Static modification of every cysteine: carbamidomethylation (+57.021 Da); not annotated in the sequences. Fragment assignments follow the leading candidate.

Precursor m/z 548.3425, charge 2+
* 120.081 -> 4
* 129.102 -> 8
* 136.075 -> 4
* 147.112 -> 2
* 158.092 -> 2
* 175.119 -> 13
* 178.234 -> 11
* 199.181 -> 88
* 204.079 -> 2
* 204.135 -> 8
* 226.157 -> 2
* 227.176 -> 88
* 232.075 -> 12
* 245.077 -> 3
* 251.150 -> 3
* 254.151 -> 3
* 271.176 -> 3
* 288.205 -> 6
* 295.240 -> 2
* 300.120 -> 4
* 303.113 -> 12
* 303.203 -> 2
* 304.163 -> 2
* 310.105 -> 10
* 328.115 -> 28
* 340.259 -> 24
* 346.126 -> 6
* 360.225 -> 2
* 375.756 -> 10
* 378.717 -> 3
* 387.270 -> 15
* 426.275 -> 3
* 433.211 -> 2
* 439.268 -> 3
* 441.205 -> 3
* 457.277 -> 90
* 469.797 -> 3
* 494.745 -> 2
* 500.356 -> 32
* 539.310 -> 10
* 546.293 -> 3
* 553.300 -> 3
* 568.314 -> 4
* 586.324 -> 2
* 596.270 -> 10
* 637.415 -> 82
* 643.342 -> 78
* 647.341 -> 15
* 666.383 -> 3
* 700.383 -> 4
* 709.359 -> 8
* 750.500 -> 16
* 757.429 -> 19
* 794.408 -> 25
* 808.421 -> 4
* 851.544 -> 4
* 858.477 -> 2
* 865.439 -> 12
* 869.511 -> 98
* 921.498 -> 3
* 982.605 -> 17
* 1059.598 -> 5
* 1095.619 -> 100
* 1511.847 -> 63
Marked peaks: 147.112 -> y1, 204.135 -> y2, 303.203 -> y3, 360.225 -> y4, 457.277 -> y5, 586.324 -> y6, 643.342 -> y7, 378.717 -> y8^2, 869.511 -> y9, 227.176 -> b2, 340.259 -> b3, 129.102 -> y1-H2O, 568.314 -> y6-H2O, 199.181 -> a2, 254.151 -> internal PGV
ID: ILLLGEPGVGK [99%]
PTMs: none
Chemical formula: C51H90N12O14
Theoretical neutral mass: 1094.6699 Da
Mass error: +0.5 ppm
Backbone bonds with an ion: 9 of 10
Precursor neutral mass: 1094.670 Da

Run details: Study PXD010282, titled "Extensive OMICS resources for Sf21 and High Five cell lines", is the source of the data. Species listed for the study: Spodoptera frugiperda and Trichoplusia ni. Conditions of this sample: strain: High Five; material: cells; extract: tryptic peptides, high pH reversed-phase prefractionated; method: MaxQuant Andromeda peak list, HCD FTMS. Digestion was done with trypsin. Fragment peaks have been charge-reduced to 1+ wherever their charge could be determined.